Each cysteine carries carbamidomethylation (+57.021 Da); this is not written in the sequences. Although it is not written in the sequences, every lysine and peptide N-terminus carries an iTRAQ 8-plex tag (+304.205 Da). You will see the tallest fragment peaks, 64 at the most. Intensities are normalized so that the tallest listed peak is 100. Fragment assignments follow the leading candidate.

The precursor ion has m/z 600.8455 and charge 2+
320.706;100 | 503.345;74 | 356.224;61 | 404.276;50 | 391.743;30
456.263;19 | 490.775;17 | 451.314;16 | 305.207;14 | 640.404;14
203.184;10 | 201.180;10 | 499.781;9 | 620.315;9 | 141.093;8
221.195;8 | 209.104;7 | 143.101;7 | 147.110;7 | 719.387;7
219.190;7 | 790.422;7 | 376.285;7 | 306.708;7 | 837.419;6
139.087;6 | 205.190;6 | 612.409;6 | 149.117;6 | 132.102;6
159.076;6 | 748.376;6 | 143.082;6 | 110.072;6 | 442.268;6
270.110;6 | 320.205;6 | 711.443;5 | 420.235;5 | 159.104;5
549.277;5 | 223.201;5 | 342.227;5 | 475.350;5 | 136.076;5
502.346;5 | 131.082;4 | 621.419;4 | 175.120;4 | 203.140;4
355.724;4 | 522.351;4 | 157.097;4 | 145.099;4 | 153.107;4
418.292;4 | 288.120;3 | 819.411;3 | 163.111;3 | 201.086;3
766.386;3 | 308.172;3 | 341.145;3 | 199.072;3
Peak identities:
y_1: 132.102
y_2: 203.140
b_1: 404.276
b_2: 503.345
b_3: 640.404
b_4: 711.443
b_4²⁺: 356.224
b_5²⁺: 391.743
b_6²⁺: 456.263
b_7²⁺: 499.781
b_7-H2O²⁺: 490.775
a_1: 376.285
a_2: 475.350
a_3: 612.409
SA-CO internal: 131.082
AA internal: 143.082
SA internal: 159.076
AE internal: 201.086
HA internal: 209.104
VHA internal: 308.172
imm H: 110.072
Likeliest peptide: VVHAAESAL
Estimated probability: 0.99
Elemental formula: C46[13C]7H89N14[15N]O16 | Precursor error: -4.4 ppm | Intensity explained: 49% | Cleavages seen: 8 of 8 | Measured neutral mass: 1199.676 Da | Specificity: one end was not made by the enzyme

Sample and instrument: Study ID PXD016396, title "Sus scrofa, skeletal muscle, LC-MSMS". The sample was taken from Sus scrofa domesticus. Muscle lysed in SDS/urea buffer with PMSF, reduced with TCEP, alkylated with iodoacetamide, trypsin digested, iTRAQ 8-plex labelled, pooled and fractionated; nano-LC-MS/MS on an Orbitrap instrument. Conditions of this sample: run type: fraction series; strain: Duroc x Landrace x Large White crossbred; material: longissimus dorsi skeletal muscle; multiplexed diets: control (1.31% lysine), lysine deficiency (0.83% lysine), lysine rescue, pooled reference; fraction: 10. enzyme=trypsin. Setup: Orbitrap Fusion, HCD.